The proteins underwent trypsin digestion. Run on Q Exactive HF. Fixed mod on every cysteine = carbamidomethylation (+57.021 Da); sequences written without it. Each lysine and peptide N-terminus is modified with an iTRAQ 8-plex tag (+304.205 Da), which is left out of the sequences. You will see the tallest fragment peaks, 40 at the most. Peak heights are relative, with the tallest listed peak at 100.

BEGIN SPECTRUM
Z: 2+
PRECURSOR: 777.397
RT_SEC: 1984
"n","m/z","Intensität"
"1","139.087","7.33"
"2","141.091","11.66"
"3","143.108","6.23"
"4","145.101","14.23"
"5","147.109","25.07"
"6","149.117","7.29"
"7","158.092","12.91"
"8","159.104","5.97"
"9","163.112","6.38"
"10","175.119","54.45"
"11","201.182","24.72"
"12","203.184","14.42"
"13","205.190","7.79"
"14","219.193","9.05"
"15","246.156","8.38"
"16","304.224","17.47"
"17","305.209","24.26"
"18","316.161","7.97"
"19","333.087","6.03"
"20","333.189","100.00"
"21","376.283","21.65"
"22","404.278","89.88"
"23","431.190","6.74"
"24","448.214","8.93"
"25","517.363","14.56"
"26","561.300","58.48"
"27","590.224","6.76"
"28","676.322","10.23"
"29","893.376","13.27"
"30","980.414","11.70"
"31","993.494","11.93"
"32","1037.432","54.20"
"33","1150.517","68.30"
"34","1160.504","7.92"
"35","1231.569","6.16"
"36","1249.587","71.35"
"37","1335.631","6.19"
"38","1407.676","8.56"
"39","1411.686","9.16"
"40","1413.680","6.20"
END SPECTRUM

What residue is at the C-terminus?
Arginine, i.e. R.

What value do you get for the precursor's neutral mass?
1552.779 Da, the result of (m/z minus 1.00728) times 2.

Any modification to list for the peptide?
Yes. Present: deamidation on N7.

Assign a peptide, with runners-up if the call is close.
VIGSGCN[Deamidated]LDSAR
Certainty: 99%

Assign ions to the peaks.
y1-NH3+	158.092
y1+	175.119
y2+	246.156
y3-NH3+	316.161
internal GCN[Deamidated]	333.087
y3+	333.189
a1+	376.283
b1+	404.278
y4-NH3+	431.190
y4+	448.214
b2+	517.363
y5+	561.300
y6+	676.322
y8+	893.376
y9+	980.414
b7+	993.494
y10+	1037.432
y11+	1150.517